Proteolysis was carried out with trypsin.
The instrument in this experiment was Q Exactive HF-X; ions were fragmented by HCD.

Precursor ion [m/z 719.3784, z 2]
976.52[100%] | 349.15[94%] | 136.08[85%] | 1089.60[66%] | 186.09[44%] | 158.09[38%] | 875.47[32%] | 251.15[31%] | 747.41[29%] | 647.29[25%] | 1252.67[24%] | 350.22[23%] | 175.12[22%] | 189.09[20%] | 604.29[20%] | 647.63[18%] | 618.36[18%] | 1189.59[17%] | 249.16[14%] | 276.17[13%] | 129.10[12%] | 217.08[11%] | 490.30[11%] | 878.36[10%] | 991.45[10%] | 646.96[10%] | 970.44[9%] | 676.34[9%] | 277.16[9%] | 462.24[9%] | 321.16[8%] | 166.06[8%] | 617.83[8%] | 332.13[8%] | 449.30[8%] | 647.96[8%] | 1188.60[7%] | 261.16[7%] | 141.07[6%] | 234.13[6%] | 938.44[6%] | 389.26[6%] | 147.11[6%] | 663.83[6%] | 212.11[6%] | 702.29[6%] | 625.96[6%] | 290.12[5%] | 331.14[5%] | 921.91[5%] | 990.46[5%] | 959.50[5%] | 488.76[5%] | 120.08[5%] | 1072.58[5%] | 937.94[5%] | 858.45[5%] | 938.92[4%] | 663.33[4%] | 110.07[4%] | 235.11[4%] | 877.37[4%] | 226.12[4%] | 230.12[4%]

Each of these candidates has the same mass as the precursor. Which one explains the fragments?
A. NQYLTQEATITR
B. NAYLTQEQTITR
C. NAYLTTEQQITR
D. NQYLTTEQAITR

The answer is B.

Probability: 99%
Annotated peaks: 136.08 imm. Y, 158.09 a2, 175.12 y1, 186.09 b2, 212.11 int TQ-H2O, 230.12 int TQ, 235.11 int AY, 249.16 int YL-CO, 276.17 y2, 277.16 int YL, 321.16 a3, 331.14 b3-H2O, 332.13 b3-NH3, 349.15 b3, 389.26 y3, 462.24 b4, 488.76 y8++, 490.30 y4, 617.83 y10-H2O++, 618.36 y5, 747.41 y6, 858.45 y7-NH3, 875.47 y7, 959.50 y8-NH3, 976.52 y8, 1072.58 y9-NH3, 1089.60 y9, 1252.67 y10